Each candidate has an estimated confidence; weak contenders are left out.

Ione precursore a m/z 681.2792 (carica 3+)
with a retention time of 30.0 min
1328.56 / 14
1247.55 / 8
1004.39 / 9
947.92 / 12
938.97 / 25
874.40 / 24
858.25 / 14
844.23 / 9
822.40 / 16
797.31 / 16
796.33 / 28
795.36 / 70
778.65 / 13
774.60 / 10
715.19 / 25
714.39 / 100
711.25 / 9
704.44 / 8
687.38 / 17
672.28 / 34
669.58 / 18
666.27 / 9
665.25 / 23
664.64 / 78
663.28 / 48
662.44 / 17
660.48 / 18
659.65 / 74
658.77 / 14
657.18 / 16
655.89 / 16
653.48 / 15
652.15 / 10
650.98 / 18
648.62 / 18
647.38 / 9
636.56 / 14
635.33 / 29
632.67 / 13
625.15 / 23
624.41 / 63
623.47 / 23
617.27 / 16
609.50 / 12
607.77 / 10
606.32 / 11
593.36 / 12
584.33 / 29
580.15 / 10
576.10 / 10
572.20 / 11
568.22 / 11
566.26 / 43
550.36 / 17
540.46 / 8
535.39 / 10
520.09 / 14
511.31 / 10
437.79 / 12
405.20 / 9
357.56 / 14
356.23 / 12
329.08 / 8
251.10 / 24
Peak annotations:
y5 617.27
y6 714.39
y7 874.40
y10 1247.55
y10^2 624.41
b5 635.33
b6 795.36
b10 1328.56
b10^2 664.64
b8-H2O^2 511.31
b10-H2O^2 655.89
y4 or b8^2 520.09
y11^2 or b11-H2O^2 704.44
b6+i 796.33
Match: RTETFC(cam)PM(ox)EC(cam)PPNSHY
ID confidence: probable
Mods: carbamidomethylation on C6, oxidation on M8 and carbamidomethylation on C10
Calculated monoisotopic mass: 2040.8128 Da
Precursor mass error: +1.4 ppm
Share of listed intensity explained: 36%
Cleavages seen: 5 of 15
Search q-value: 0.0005
Protein: IgGFc-binding protein (FCGBP, Q9Y6R7)
Location: 1523-1538
Neutral mass: 2040.816 Da

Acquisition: Derived from Homo sapiens. Enzyme: chymotrypsin. The data were collected using CID fragmentation. Fragment m/z values are accurate only to about 0.5.